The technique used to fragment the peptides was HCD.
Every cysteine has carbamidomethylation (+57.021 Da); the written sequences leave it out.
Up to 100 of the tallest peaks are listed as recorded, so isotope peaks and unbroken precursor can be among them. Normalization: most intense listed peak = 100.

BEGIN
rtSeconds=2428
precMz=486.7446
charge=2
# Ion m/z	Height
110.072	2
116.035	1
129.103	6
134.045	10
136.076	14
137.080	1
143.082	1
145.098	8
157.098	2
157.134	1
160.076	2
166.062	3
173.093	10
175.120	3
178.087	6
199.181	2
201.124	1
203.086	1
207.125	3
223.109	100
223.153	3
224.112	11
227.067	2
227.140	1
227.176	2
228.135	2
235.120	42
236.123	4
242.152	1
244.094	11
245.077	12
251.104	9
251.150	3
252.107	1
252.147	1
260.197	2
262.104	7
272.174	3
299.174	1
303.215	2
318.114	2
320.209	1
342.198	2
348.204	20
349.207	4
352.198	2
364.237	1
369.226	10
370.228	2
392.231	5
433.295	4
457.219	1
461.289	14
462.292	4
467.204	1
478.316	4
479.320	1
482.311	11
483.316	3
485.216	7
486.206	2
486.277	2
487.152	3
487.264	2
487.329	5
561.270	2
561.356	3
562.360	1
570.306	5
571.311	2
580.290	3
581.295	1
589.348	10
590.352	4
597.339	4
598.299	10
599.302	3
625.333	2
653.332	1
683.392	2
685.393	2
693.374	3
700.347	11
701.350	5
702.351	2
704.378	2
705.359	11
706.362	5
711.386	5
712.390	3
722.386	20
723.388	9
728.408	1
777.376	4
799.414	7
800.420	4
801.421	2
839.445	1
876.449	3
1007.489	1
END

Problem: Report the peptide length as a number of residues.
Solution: Its length is 8 residues.

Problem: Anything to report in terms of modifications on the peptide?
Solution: No, none.

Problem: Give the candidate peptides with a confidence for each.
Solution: SYPHIIQD
Certainty: confident, 98%

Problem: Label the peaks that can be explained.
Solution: y1+ 134.045, y2+ 262.104, y5+ 625.333, y6+ 722.386, b2+ 251.104, b5+ 598.299, b6+ 711.386, b7+ 839.445, y1-H2O+ 116.035, y2-H2O+ 244.094, y2-NH3+ 245.077, y6-H2O+ 704.378, y6-NH3+ 705.359, b4-H2O+ 467.204, b5-H2O+ 580.290, b6-H2O+ 693.374, a2+ 223.109, a5+ 570.306, a6+ 683.392, internal-II-CO 199.181, internal-PH-CO 207.125, internal-II 227.176, internal-PH 235.120, internal-IQ 242.152, internal-HI 251.150, internal-PHI 348.204, internal-HII 364.237, internal-PHII 461.289, internal-PHIIQ 589.348, immonium H 110.072, immonium Y 136.076, immonium Y iso1 137.080, a2+ iso1 224.112, internal-PH iso1 236.123, b2+ iso1 252.107, internal-PHI iso1 349.207, internal-PHII iso1 462.292, a5+ iso1 571.311, b5-H2O+ iso1 581.295, internal-PHIIQ iso1 590.352, b5+ iso1 599.302, y6-NH3+ iso1 706.362, b6+ iso1 712.390, y6+ iso1 723.388

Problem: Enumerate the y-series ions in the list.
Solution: y1, y2, y5 and y6.

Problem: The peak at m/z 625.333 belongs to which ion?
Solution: m/z: 625.333 | Ion: y5+ | Description: the last 5 residues (HIIQD), charge 1+